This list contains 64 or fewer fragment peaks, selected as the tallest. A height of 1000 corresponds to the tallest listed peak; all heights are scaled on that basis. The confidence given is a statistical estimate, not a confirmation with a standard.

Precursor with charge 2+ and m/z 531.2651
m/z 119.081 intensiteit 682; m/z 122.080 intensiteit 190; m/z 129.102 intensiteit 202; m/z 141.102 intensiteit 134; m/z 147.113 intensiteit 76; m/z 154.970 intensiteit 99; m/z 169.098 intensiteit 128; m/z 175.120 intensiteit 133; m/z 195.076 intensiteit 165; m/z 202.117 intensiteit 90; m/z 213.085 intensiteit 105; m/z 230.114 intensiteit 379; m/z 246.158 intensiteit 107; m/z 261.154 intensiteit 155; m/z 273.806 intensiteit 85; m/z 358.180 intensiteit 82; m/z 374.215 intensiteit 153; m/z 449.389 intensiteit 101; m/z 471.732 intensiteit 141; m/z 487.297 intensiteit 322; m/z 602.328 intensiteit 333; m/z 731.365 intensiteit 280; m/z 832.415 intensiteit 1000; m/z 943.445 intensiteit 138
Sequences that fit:
1. TQTEDLQAR: 99%
Mods: none; Theoretical neutral mass: 1060.5149 Da; Intensity explained: 60%; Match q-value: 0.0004; Protein match: Serine--tRNA ligase (serS, Q1LQJ5); Residues: 42-50; Precursor neutral mass: 1060.516 Da; Peptide ends: one end was not made by the enzyme; Order not shown by the fragments: T1-Q2
Fragment matches: y1 at 175.120, a2 at 202.117, b2-NH3 at 213.085, b2 at 230.114, y2 at 246.158, y3 at 374.215, y8-H2O++ at 471.732, y4 at 487.297, y5 at 602.328, y6 at 731.365, y7 at 832.415, y8-NH3 at 943.445

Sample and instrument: Source species: Cupriavidus metallidurans CH34. Recorded for this sample: medium: Tris-buffered mineral salt medium with sodium gluconate. Proteolysis was carried out with trypsin. Instrument: Orbitrap Exploris 480, HCD.